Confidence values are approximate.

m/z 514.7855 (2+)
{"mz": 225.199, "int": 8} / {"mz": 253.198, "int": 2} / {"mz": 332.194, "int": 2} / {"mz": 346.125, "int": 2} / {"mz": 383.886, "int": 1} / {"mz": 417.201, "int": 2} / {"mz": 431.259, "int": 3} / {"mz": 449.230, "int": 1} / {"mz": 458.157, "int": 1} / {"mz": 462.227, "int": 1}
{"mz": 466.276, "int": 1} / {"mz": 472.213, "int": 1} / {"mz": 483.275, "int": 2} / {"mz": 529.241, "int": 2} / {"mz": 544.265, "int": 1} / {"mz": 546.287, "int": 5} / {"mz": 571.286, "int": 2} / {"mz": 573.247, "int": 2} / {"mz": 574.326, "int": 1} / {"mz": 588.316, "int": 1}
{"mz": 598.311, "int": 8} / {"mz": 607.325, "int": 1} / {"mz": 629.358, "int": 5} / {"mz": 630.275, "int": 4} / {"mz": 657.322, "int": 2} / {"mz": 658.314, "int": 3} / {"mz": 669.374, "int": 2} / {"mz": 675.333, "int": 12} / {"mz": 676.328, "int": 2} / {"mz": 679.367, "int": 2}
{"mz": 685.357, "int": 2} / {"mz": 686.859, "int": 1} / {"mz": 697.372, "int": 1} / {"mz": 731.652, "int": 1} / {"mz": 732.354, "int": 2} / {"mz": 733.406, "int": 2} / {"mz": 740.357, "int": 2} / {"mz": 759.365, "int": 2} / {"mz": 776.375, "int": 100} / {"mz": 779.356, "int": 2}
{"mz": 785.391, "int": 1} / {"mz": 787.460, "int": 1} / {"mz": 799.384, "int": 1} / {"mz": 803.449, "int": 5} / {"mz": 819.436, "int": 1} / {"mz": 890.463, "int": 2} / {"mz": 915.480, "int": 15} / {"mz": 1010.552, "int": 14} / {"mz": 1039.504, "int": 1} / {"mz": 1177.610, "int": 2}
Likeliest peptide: [+26.0157]-LITEDVQGK, 0.55
Peak labels: 225.20 -> a2 | 332.19 -> y3 | 346.13 -> internal TED | 431.26 -> y4 | 483.28 -> b4 | 546.29 -> y5 | 598.31 -> b5 | 657.32 -> y6-H2O | 658.31 -> y6-NH3 | 675.33 -> y6 | 679.37 -> b6-H2O | 697.37 -> b6 | 759.37 -> y7-NH3 | 776.38 -> y7

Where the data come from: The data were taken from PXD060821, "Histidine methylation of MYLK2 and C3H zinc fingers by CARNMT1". Organisms in this study: Caenorhabditis elegans and Homo sapiens. The sample: strain: Flp-In T-REx 293 (HEK293-derived). Digestion enzyme: trypsin. The instrument was timsTOF Pro.